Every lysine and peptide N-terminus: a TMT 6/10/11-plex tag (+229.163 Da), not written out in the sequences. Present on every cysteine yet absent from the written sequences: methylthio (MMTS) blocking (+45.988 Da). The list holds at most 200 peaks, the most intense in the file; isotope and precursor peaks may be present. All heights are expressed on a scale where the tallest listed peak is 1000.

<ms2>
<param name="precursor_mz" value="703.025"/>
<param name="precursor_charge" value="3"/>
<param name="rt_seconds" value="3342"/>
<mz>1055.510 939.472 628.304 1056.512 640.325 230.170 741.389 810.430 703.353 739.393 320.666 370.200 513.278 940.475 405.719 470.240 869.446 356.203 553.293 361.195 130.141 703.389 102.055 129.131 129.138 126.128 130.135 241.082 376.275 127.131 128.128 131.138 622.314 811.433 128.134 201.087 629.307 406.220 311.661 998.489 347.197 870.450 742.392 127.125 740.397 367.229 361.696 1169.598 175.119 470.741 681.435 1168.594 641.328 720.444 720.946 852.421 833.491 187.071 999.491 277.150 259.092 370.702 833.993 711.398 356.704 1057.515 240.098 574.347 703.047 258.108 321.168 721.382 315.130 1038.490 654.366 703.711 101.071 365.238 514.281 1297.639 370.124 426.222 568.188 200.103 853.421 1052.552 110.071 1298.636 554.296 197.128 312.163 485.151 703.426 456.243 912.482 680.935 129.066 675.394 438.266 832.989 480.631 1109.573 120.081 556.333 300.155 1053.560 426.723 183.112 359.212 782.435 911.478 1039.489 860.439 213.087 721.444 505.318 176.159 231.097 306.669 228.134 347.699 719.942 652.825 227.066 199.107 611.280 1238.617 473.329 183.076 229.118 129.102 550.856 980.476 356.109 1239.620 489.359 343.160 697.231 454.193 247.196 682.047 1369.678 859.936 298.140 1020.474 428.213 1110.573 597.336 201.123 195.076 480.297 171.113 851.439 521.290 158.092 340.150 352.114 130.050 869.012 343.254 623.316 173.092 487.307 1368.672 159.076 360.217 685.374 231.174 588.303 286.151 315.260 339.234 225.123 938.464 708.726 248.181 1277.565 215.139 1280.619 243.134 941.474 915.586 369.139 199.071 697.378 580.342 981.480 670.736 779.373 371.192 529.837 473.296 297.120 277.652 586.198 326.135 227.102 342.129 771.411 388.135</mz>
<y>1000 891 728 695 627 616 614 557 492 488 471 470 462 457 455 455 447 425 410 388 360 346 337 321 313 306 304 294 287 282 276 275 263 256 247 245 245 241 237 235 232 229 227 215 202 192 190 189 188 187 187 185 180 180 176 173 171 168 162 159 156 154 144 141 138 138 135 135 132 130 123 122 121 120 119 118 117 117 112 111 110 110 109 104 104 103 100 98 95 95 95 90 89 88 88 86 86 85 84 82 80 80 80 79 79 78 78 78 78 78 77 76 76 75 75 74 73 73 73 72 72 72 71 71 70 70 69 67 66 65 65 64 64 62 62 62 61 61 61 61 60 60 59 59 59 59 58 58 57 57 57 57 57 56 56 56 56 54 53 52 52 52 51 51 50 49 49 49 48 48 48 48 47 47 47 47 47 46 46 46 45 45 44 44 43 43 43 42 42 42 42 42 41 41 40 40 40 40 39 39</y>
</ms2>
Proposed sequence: HADSVAELGEQIDNLQ[Ammonia-loss]R (confidence 35%) / HADSVAELGEQIDN[Ammonia-loss]LQR (confidence 35%)
The peaks do not settle the modification site.
Precursor neutral mass: 2106.053 Da
Peak assignments under the best match: y1 at 175.119 | y2 at 286.151 | y4 at 513.278 | y5 at 628.304 | y6 at 741.389 | y7 at 869.446 | y8 at 998.489 | y9 at 1055.510 | y10 at 1168.594 | y11 at 1297.639 | y12 at 1368.672 | b1 at 367.229 | b2 at 438.266 | b3 at 553.293 | b3++ at 277.150 | b4 at 640.325 | b4++ at 320.666 | b5 at 739.393 | b5++ at 370.200 | b6 at 810.430 | b6++ at 405.719 | b7 at 939.472 | b7++ at 470.240 | b8 at 1052.552 | b9 at 1109.573 | b10 at 1238.617 | y1-NH3 at 158.092 | y5-NH3 at 611.280 | y7-H2O at 851.439 | y7-NH3 at 852.421 | y7-H2O++ at 426.222 | y8-H2O at 980.476 | y9-NH3 at 1038.490 | y11-NH3 at 1280.619 | b4-H2O at 622.314 | b4-H2O++ at 311.661 | b5-H2O at 721.382 | b5-H2O++ at 361.195 | a1 at 339.234 | a5 at 711.398 | a6 at 782.435 | a7 at 911.478 | int(AD-CO) at 159.076 | int(VA) at 171.113 | int(AE-CO) at 173.092 | int(AE-H2O) at 183.076 | int(AD) at 187.071 | int(LQ[Ammonia-loss]-CO) at 197.128 | int(AE) at 201.087 | int(ID-CO) at 201.123 | int(EL-CO) at 215.139 | int(LQ[Ammonia-loss]) at 225.123 | int(NL) at 228.134 | int(ID) at 229.118 | int(EQ-H2O) at 240.098 | int(EL) at 243.134 | int(EQ) at 258.108 | int(GEQ-H2O) at 297.120 | int(VAE) at 300.155 | int(GEQ) at 315.130 | int(IDN) at 343.160 | int(EQI) at 371.192 | int(LGEQ) at 428.213 | int(DNLQ[Ammonia-loss]) at 454.193 | int(IDNL) at 456.243 | imm. Q at 101.071 | imm. E at 102.055 | imm. H at 110.071 | whole tag at 230.170 | tag reporter at 126.128 | tag reporter at 127.125 | tag reporter at 127.131 | tag reporter at 128.128 | tag reporter at 128.134 | tag reporter at 129.131 | tag reporter at 129.138 | tag reporter at 130.135 | tag reporter at 130.141 | tag reporter at 131.138 | whole tag isotope at 231.174 | b3++ isotope at 277.652 | b4-H2O++ isotope at 312.163 | b4++ isotope at 321.168 | b5-H2O++ isotope at 361.696 | b5++ isotope at 370.702 | b6++ isotope at 406.220 | y7-H2O++ isotope at 426.723 | b7++ isotope at 470.741 | y4 isotope at 514.281 | b3 isotope at 554.296 | b4-H2O isotope at 623.316 | y5 isotope at 629.307 | b4 isotope at 641.328 | b5 isotope at 740.397 | y6 isotope at 742.392 | b6 isotope at 811.433 | y7-NH3 isotope at 853.421 | y7 isotope at 870.450 | a7 isotope at 912.482 | b7 isotope at 940.475 | b7 2nd isotope at 941.474 | y8-H2O isotope at 981.480 | y8 isotope at 999.491 | y9-NH3 isotope at 1039.489 | b8 isotope at 1053.560 | y9 isotope at 1056.512 | y9 2nd isotope at 1057.515 | b9 isotope at 1110.573 | y10 isotope at 1169.598 | b10 isotope at 1239.620 | y11 isotope at 1298.636 | y12 isotope at 1369.678

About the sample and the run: The sample was taken from Mus musculus. Conditions of this sample: strain: C57BL/6J; material: quadriceps muscle; extract: TiO2 phosphopeptide enrichment (acetyl-lysine flow-through); sex: female; mixed groups: young, aged, aged + Corylin, pooled reference. The sample was digested using trypsin. Spectrometer: Orbitrap Fusion Lumos.